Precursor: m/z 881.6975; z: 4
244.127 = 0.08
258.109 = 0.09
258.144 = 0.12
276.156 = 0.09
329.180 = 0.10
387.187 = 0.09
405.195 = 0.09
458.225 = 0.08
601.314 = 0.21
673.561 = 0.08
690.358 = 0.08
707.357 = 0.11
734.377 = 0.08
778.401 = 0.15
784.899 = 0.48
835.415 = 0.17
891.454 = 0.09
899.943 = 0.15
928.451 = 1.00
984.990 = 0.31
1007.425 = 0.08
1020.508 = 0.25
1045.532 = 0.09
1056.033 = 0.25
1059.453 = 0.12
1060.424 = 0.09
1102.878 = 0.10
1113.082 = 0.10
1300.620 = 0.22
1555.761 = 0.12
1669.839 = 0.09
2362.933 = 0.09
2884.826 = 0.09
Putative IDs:
  TVQEEEDLDKLLAALGETPAAERPASSTPVEEK [strong]
Molecular formula: C150H247N39O58; Theoretical neutral mass: 3522.7577 Da; Order not shown by the fragments: T1-Q3, E5-D9, K10-L11, P19-T28, P29-V30, E32-K33
Ion assignments:
* 244.13 = y4-17(2+)
* 258.11 = internal QE
* 258.14 = y2-18
* 276.16 = y2
* 329.18 = b3
* 387.19 = y3-18
* 405.20 = y3
* 458.23 = b4
* 601.31 = y5
* 707.36 = b12(2+)
* 734.38 = b13-17(2+)
* 778.40 = b14(2+)
* 784.90 = y15(2+)
* 835.42 = y16(2+)
* 899.94 = y17(2+)
* 928.45 = y18(2+)
* 984.99 = y19(2+)
* 1020.51 = y20(2+)
* 1056.03 = y21(2+)
* 1059.45 = b9
* 1300.62 = b11
* 1555.76 = b14
* 1669.84 = y16

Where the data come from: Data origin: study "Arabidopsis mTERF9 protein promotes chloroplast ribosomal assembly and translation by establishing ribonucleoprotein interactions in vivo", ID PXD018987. Organism: Arabidopsis thaliana. The proteins had been digested by trypsin. Instrument of acquisition: Q Exactive.